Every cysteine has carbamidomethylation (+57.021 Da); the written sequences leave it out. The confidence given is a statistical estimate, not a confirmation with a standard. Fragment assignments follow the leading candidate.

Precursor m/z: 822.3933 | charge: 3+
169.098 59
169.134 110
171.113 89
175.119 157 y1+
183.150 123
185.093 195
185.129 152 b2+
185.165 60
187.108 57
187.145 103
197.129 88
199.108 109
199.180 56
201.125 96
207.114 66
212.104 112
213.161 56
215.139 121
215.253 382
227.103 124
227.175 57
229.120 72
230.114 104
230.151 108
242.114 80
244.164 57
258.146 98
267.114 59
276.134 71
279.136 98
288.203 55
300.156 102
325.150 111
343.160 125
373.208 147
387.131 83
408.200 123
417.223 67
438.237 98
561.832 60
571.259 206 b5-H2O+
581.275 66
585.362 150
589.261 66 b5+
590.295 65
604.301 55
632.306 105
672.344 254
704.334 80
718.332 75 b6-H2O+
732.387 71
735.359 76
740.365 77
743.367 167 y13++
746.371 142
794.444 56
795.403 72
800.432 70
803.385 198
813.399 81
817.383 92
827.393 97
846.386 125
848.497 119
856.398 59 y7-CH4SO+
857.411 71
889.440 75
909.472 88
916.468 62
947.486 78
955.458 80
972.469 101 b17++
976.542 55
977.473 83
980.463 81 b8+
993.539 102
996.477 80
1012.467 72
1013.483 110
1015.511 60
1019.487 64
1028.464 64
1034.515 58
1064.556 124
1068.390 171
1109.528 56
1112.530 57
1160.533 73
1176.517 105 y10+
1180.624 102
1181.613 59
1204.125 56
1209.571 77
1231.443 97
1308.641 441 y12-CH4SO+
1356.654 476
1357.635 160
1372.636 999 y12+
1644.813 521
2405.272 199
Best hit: LAM[Oxidation]QEFMILPVGAQNFHEAM[Oxidation]R
Certainty: 85%
Next best: nothing close
Chemical formula: C108H169N29O31S3 | Protein: Beta-enolase isoform X1 (eno3, A0AC58IJ50) | Residues: 163-183 | Neutral mass: 2464.158 Da | Residues the ladder does not order: L1-A2, M3-E5, F6-I8, P10-V11, G12-H17, E18-M20

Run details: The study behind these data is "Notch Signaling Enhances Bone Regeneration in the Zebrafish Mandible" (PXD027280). The sample material stems from Danio rerio. The study asks how Notch signaling affects bone regeneration after mandibular injury in zebrafish, using pharmacological Notch inhibition and conditional transgenic Notch stimulation. Proteomics of the regenerating mandible tissue was used to examine how Notch shapes the metabolic landscape of the callus. Digestion: trypsin. These spectra were measured on Q Exactive HF. Fragment peaks have been charge-reduced to 1+ wherever their charge could be determined.